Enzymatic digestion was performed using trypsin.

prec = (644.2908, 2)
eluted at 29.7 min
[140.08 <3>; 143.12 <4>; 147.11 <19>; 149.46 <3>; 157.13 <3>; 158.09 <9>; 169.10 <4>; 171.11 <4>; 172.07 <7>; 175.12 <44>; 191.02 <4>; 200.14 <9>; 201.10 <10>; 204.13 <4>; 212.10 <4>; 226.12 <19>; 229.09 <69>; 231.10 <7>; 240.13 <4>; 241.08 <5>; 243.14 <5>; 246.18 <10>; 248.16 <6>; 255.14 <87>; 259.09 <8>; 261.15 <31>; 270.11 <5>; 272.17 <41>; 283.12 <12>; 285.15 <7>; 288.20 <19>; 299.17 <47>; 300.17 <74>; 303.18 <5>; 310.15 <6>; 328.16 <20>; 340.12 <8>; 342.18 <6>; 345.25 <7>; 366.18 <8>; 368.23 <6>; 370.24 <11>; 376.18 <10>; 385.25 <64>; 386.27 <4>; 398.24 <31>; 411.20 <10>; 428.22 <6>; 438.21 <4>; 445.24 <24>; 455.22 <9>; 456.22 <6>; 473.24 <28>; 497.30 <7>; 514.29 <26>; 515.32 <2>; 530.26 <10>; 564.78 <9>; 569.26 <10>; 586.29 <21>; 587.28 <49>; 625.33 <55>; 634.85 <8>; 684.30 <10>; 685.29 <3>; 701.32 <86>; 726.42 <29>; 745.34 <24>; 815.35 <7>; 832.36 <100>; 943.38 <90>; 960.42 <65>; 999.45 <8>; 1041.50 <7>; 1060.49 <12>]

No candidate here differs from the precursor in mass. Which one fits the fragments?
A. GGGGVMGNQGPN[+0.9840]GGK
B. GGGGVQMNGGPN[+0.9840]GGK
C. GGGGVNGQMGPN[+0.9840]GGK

Best fit: B
A count of matched b and y ions gives 12 for A, 15 for B and 12 for C.

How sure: 0.99
Matched peaks: y1 = 147.11; b3 = 172.07; a4 = 201.10; y2 = 204.13; internal GGP = 212.10; b4 = 229.09; y3-H2O = 243.14; y3 = 261.15; internal GPN[+0.9840] = 270.11; internal GVQ = 285.15; a5 = 300.17; b5-H2O = 310.15; b5 = 328.16; internal GGVQ = 342.18; y4 = 376.18; a6 = 428.22; b6-H2O = 438.21; b6 = 456.22; y5 = 473.24; y6 = 530.26; y7 = 587.28; y8-NH3 = 684.30; y8 = 701.32; b10 = 815.35; y9 = 832.36; y10 = 960.42